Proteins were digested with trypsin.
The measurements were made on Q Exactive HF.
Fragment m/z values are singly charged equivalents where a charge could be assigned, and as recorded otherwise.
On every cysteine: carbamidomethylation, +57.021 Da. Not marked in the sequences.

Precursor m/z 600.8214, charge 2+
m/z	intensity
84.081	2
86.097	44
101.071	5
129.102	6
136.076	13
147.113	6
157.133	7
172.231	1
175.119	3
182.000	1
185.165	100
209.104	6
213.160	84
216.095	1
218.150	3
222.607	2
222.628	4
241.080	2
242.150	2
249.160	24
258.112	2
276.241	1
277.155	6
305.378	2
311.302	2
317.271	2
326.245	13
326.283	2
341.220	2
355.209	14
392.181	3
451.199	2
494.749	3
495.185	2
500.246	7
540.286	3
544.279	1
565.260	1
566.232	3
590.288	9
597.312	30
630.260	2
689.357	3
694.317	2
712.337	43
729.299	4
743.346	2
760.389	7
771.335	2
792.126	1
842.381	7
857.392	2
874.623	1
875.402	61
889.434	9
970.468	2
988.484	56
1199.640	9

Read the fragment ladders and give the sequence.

The precursor at m/z 600.8214 with charge 2+ has a neutral mass of 1199.628 Da.

Start at 19.018 (water plus a proton) and follow the y series from the C-terminus:
y1 147.113: +128.095 = K
y2 218.150: +71.037 = A
y3 355.209: +137.059 = H
y5 540.286: +185.077 = a gap that may be A + N, or G + Q (this step gives no order)
y6 597.312: +57.026 = G
y7 712.337: +115.025 = D
y8 875.402: +163.065 = Y
y9 988.484: +113.082 = L/I
From: last y ion; to: whole peptide (MH+); difference: 212.15 = a gap that may be L/I + V (this step gives no order)

The b-ion series, read from the N-terminus, with a start of 1.007 (one proton):
b2 213.160: +212.153 = a gap that may be L/I + V (this step gives no order)
b3 326.245: +113.085 = L/I

The steps fix [212.153]LYDG[185.077]HAK, where a mass stands for residues that they leave open. I and L are not distinguished.

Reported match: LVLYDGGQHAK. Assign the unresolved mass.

LV accounts for the 212.153 gap (calc. 212.152).
GQ accounts for the 185.077 gap (calc. 185.080).
Calculated mass 1199.630 Da; observed 1199.628 Da.

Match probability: 99%
Peak identities: y1 +K (147.113); y2 +A (218.150); y3 +H (355.209); y5 +GQ (540.286); y6 +G (597.312); y7 +D (712.337); y8 +Y (875.402); y9 +L (988.484); y9++ (494.749); y10++ +V (544.279); b2 +LV (213.160); b3 +L (326.245); y1-H2O (129.102); y8-H2O (857.392); y9-H2O (970.468); a2 (185.165); int(HA) (209.104); int(LY-CO) (249.160); int(LY) (277.155); int(LYD) (392.181); imm. K-NH3 (84.081); imm. L/I (86.097); imm. Q (101.071); imm. Y (136.076)